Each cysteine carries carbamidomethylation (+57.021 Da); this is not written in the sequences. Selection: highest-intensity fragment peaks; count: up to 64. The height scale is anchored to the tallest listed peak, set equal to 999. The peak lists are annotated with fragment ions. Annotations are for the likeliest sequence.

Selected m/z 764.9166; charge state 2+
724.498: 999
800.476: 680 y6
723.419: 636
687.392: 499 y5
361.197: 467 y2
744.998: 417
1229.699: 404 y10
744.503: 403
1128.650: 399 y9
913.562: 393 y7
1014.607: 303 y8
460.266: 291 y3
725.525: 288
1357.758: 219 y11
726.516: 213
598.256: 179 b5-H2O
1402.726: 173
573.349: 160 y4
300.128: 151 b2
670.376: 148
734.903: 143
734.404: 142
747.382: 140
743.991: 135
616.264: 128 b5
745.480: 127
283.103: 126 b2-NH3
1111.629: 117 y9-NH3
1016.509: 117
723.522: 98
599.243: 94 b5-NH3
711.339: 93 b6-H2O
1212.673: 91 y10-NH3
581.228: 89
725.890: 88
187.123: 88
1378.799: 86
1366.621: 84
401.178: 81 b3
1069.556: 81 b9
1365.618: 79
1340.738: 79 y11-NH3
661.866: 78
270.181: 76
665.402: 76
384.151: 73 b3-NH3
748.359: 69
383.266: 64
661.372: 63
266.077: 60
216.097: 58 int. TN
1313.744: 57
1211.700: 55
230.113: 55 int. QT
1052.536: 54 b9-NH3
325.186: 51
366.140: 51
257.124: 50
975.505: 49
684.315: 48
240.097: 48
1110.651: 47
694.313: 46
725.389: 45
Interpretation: [+43.0058]-QQTNTLLNLVWR
Est. probability: 0.99
Other contenders: none close
PTMs: carbamylation on the N-terminus
Theoretical neutral mass: 1527.8158 Da
Residues whose order the peaks leave open: W11-R12

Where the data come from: Organism: Homo sapiens. Proteolytic enzyme: trypsin. Peptides were fragmented with HCD.